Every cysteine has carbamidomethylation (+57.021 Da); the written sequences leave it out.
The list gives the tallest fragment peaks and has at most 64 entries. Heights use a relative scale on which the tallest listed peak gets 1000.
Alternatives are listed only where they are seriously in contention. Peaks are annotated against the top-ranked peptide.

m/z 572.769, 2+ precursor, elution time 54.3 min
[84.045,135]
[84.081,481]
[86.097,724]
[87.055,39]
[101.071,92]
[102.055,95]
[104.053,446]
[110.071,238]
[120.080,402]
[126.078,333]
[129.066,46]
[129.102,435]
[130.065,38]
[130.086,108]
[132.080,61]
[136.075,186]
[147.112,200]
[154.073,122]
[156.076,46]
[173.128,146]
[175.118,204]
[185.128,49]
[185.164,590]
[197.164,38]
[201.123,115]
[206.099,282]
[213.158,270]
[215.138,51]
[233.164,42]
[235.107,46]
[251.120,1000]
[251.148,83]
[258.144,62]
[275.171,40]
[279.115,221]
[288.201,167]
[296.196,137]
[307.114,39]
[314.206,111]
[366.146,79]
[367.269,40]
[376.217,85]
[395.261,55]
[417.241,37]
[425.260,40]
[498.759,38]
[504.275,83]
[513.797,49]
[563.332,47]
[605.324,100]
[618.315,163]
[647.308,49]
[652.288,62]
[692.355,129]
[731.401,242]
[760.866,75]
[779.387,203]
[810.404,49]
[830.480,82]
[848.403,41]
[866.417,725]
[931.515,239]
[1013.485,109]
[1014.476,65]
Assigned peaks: 175.118 is y1; 288.201 is y2; 417.241 is y3; 504.275 is y4; 605.324 is y5; 692.355 is y6; 779.387 is y7; 866.417 is y8; 1013.485 is y9; 279.115 is b2; 366.146 is b3; 848.403 is y8-H2O; 251.120 is a2; 235.107 is internal FS; 84.045 is imm. E-H2O; 86.097 is imm. L/I; 102.055 is imm. E; 104.053 is imm. M; 120.080 is imm. F
Top candidate: MFSSSTSEIR
Probability: 0.99
Backbone bonds with an ion: 9 of 9; Species: Homo sapiens; Order taken from the database: none

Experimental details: The analysed material came from Homo sapiens. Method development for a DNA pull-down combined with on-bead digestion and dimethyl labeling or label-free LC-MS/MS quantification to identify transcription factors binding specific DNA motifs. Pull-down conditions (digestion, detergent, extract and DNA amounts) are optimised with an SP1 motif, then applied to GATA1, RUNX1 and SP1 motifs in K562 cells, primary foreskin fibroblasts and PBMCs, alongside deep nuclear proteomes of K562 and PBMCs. Recorded for this sample: strain: K562; treatment: none (nuclear proteome); extract: nuclear extract, FASP digest; method: label-free, SAX fractionation; fraction: SAX pH 8. MS/MS fragmentation: HCD.